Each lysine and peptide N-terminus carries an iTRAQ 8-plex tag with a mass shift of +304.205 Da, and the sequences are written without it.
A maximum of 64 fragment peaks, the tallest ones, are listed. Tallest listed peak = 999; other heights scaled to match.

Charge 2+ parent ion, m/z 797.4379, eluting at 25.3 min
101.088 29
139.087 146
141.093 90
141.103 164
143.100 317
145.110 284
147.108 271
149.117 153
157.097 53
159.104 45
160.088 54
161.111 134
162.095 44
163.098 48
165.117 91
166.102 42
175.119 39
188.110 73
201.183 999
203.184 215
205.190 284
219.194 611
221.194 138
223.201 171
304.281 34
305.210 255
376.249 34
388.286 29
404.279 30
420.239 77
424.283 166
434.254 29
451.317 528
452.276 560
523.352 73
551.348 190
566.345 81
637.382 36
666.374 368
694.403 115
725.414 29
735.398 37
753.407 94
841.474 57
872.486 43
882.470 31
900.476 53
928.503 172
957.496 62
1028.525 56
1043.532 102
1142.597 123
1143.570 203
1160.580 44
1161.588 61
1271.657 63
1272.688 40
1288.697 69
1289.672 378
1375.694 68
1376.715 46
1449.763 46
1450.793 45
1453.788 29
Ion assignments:
intact tag: 305.21
a1: 424.28
y1: 451.32
b1: 452.28
a2: 523.35
b2: 551.35
y2: 566.35
y3: 637.38
b3: 666.37
y4: 694.40
a4: 725.41
b4-H2O: 735.40
b4: 753.41
y5: 841.47
a5: 872.49
b5-H2O: 882.47
b5: 900.48
y6: 928.50
b6: 957.50
b7: 1028.53
y7: 1043.53
y8: 1142.60
b8: 1143.57
Peptide call: FVDSFGADK, probability 0.99
Modifications: only the fixed ones | Theoretical neutral mass: 1592.8660 Da | Precursor mass error: -3.0 ppm | Bond coverage: 8 of 8 | Measured neutral mass: 1592.861 Da | Order not fixed by the main ion series: none

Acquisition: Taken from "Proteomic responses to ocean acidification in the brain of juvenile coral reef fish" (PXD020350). Biological source: Acanthochromis polyacanthus. Recorded for this sample: material: whole brain; time: juvenile, 5 weeks old; extract: protein, tryptic peptides, SCX fractionated; mixed channels: control and elevated CO2 (short-term, long-term, inter-generational) for sensitive and tolerant parental phenotypes. The protease used was trypsin. Instrument of acquisition: Q Exactive HF.